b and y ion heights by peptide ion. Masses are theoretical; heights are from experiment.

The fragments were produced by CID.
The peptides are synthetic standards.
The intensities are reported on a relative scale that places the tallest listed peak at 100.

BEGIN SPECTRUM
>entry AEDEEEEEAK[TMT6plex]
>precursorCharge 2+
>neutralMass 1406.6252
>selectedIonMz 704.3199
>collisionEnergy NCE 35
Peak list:
mass=316.114, height=1 b3;
mass=376.276, height=100 y1;
mass=417.724, height=3 y5++;
mass=445.157, height=9 b4;
mass=447.313, height=89 y2;
mass=482.245, height=1 y6++;
mass=546.767, height=7 y7++;
mass=574.199, height=14 b5;
mass=576.355, height=57 y3;
mass=604.280, height=17 y8++;
mass=668.801, height=7 y9++;
mass=832.284, height=28 b7;
mass=834.441, height=38 y5;
mass=961.327, height=41 b8;
mass=963.483, height=13 y6;
mass=1032.364, height=63 b9;
mass=1092.526, height=3 y7
END SPECTRUM

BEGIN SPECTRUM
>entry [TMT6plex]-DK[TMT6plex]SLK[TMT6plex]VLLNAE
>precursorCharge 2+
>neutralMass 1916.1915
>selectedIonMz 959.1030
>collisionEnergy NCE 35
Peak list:
mass=345.197, height=4 b1;
mass=508.321, height=3 y7++;
mass=564.863, height=4 y8++;
mass=630.418, height=32 b5++;
mass=658.377, height=1 y6;
mass=679.952, height=33 b6++;
mass=702.455, height=3 b2;
mass=736.494, height=53 b7++;
mass=787.008, height=56 y10++;
mass=789.487, height=2 b3;
mass=793.036, height=64 b8++;
mass=850.058, height=100 b9++;
mass=885.576, height=53 b10++;
mass=902.571, height=4 b4;
mass=1015.635, height=4 y7;
mass=1128.719, height=2 y8;
mass=1215.751, height=3 y9;
mass=1259.829, height=3 b5;
mass=1358.897, height=3 b6;
mass=1471.982, height=2 b7;
mass=1573.009, height=3 y10;
mass=1585.066, height=1 b8
END SPECTRUM

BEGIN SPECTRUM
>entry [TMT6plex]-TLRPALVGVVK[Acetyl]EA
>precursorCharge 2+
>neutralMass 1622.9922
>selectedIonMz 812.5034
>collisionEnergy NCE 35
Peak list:
mass=389.203, height=5 y3;
mass=444.302, height=1 b2;
mass=488.271, height=2 y4;
mass=490.826, height=2 b7++;
mass=519.337, height=4 b8++;
mass=568.871, height=17 b9++;
mass=600.403, height=5 b3;
mass=618.406, height=20 b10++;
mass=703.458, height=82 b11++;
mass=743.430, height=1 y7;
mass=768.493, height=100 b5;
mass=881.577, height=5 b6;
mass=980.645, height=10 b7;
mass=1024.604, height=2 y10;
mass=1037.667, height=4 b8;
mass=1136.735, height=14 b9;
mass=1180.705, height=2 y11;
mass=1235.804, height=20 b10;
mass=1293.789, height=1 y12;
mass=1405.909, height=4 b11
END SPECTRUM

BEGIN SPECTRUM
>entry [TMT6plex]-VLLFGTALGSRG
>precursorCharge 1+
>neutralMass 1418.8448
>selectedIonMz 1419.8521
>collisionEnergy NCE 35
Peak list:
mass=442.323, height=49 b2;
mass=489.278, height=6 y5;
mass=555.407, height=100 b3;
mass=560.315, height=16 y6;
mass=661.363, height=6 y7;
mass=702.475, height=69 b4;
mass=718.384, height=14 y8;
mass=759.497, height=43 b5;
mass=860.544, height=78 b6;
mass=865.453, height=12 y9;
mass=931.581, height=86 b7;
mass=978.537, height=14 y10;
mass=1044.666, height=61 b8;
mass=1091.621, height=4 y11;
mass=1101.687, height=33 b9;
mass=1188.719, height=18 b10;
mass=1344.820, height=12 b11
END SPECTRUM